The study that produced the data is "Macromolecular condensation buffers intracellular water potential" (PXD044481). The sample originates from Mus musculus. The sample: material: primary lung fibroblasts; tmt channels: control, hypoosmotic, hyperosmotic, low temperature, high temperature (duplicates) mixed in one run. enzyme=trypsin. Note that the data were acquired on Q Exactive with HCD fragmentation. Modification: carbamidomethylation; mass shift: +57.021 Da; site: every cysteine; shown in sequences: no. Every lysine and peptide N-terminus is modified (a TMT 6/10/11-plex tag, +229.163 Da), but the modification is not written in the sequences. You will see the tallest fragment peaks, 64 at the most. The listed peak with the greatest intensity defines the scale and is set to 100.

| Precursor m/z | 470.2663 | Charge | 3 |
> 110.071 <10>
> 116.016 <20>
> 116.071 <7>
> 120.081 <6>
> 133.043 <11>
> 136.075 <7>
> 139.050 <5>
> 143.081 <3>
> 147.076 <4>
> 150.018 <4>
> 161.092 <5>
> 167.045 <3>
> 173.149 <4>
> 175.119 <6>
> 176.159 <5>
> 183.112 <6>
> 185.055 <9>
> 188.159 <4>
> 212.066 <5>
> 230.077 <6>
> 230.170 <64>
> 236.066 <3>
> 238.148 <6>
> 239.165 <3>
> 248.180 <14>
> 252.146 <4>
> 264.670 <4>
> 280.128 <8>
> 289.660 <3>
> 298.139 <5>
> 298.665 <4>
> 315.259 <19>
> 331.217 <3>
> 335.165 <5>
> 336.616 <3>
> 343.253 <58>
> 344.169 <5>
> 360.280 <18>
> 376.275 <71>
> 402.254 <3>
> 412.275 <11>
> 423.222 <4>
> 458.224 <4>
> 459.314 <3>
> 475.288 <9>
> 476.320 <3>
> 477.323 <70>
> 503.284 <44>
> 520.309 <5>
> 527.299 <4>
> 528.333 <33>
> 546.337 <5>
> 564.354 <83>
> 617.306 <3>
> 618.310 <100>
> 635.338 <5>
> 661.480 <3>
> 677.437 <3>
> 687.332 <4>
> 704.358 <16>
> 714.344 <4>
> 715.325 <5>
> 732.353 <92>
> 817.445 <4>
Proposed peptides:
1. LCDNLSTK (firm, 99%)
Mods: only the fixed ones; Formula: C54[13C]8H107N13[15N]2O19S; Mass error: -1.9 ppm; Matched intensity: 70%; Cleavages seen: 7 of 7; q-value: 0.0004; Source protein: Vitamin D-binding protein (GC, Q3MHN5); Taxon: Bos taurus; Order taken from the database: none
Marked peaks:
> 110.071 <10> "?"
> 116.016 <20> "?"
> 116.071 <7> "?"
> 120.081 <6> "?"
> 133.043 <11> "imm(C(cam))"
> 136.075 <7> "?"
> 139.050 <5> "?"
> 143.081 <3> "?"
> 147.076 <4> "?"
> 150.018 <4> "?"
> 161.092 <5> "?"
> 167.045 <3> "?"
> 173.149 <4> "?"
> 175.119 <6> "?"
> 176.159 <5> "?"
> 183.112 <6> "?"
> 185.055 <9> "?"
> 188.159 <4> "?"
> 212.066 <5> "?"
> 230.077 <6> "int. DN"
> 230.170 <64> "cleaved tag"
> 236.066 <3> "?"
> 238.148 <6> "?"
> 239.165 <3> "y2²⁺"
> 248.180 <14> "?"
> 252.146 <4> "?"
> 264.670 <4> "?"
> 280.128 <8> "?"
> 289.660 <3> "?"
> 298.139 <5> "?"
> 298.665 <4> "?"
> 315.259 <19> "a1"
> 331.217 <3> "?"
> 335.165 <5> "?"
> 336.616 <3> "?"
> 343.253 <58> "b1"
> 344.169 <5> "?"
> 360.280 <18> "?"
> 376.275 <71> "y1"
> 402.254 <3> "?"
> 412.275 <11> "?"
> 423.222 <4> "?"
> 458.224 <4> "?"
> 459.314 <3> "y2-H2O"
> 475.288 <9> "a2"
> 476.320 <3> "?"
> 477.323 <70> "y2"
> 503.284 <44> "b2"
> 520.309 <5> "?"
> 527.299 <4> "?"
> 528.333 <33> "?"
> 546.337 <5> "?"
> 564.354 <83> "y3"
> 617.306 <3> "?"
> 618.310 <100> "b3"
> 635.338 <5> "?"
> 661.480 <3> "?"
> 677.437 <3> "y4"
> 687.332 <4> "?"
> 704.358 <16> "a4"
> 714.344 <4> "b4-H2O"
> 715.325 <5> "b4-NH3"
> 732.353 <92> "b4"
> 817.445 <4> "?"